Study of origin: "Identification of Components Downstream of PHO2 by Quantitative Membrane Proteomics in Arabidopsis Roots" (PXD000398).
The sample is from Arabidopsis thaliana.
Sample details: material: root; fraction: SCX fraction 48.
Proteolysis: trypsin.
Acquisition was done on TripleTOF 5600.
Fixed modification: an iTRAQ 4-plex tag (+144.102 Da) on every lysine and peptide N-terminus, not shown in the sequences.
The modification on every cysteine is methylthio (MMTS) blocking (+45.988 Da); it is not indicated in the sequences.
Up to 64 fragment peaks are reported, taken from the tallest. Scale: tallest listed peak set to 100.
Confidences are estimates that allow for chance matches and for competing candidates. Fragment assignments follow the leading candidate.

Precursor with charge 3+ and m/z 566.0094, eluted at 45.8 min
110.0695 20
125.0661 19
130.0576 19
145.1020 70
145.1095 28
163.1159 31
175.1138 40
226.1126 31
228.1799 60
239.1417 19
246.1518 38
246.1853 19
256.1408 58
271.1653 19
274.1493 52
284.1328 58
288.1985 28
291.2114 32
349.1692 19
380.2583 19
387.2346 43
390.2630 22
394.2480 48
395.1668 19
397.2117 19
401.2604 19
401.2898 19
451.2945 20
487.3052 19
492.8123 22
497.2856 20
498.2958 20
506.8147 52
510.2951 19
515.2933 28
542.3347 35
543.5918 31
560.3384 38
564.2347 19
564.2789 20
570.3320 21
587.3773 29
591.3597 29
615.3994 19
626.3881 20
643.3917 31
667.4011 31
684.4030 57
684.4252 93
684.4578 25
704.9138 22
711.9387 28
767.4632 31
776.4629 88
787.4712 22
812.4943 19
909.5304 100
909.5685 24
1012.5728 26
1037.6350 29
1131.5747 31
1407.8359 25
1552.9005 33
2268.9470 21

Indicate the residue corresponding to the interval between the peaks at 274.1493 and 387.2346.
The interval measures 113.0853 and matches leucine or isoleucine (L/I), residue mass 113.0841.

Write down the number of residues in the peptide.
Its length is 11 residues.

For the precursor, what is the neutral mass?
1695.006 Da, the result of (m/z minus 1.00728) times 3.

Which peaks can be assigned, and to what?
145.1095 (cleaved tag), 274.1493 (b1), 288.1985 (y2), 387.2346 (b2), 394.2480 (b4^2), 401.2898 (y3), 487.3052 (a3), 497.2856 (b3-18), 498.2958 (b6-17^2), 506.8147 (b6^2), 515.2933 (b3), 560.3384 (precursor-17^3), 570.3320 (y4-17), 587.3773 (y4), 591.3597 (y8^2), 667.4011 (y5-17), 684.4252 (y5), 704.9138 (b9^2), 711.9387 (y10^2), 909.5304 (y7)

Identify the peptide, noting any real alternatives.
1. ELQKPQPWLLR (99%)

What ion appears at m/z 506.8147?
For m/z 506.8147, the assignment is b6^2: the first 6 residues (ELQKPQ), charge 2+.

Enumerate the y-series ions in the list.
y2, y3, y4, y5, y7, y8 and y10.

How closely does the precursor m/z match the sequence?
The calculated m/z equals 566.0098; accordingly, the error equals -0.7 ppm.